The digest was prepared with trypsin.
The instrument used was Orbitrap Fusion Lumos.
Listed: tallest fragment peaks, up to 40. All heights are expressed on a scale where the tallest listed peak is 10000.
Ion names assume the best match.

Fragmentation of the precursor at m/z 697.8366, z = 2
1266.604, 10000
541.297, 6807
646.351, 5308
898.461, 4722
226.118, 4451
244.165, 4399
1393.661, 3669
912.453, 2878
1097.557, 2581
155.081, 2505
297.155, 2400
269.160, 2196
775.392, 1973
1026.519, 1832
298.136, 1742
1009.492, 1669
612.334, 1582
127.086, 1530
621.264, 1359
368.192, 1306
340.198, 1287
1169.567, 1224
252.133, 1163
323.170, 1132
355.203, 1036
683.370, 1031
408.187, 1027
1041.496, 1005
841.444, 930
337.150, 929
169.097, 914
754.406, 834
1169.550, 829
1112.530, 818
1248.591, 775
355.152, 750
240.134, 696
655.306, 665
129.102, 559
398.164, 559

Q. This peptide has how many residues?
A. 14 amino acid residues.

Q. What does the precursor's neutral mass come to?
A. From (m/z − 1.00728) × 2 we get 1393.659 Da.

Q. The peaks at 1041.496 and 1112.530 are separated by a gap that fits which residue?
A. Subtraction gives 71.034, which matches the residue mass of alanine (A) (71.037).

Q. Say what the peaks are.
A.
y6	646.35
y7 +E	775.39
y8 +H	912.45
y9 +E	1041.50
y10 +A	1112.53
y11 +G	1169.55
y12 +P	1266.60
b3 +GAP	226.12
y12-H2O	1248.59
internal APGA	297.16
internal PGAEHE	621.26

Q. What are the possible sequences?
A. {"GAPGAEHEPSLSSR": 0.99}

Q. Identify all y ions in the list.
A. y6, y7, y8, y9, y10, y11 and y12.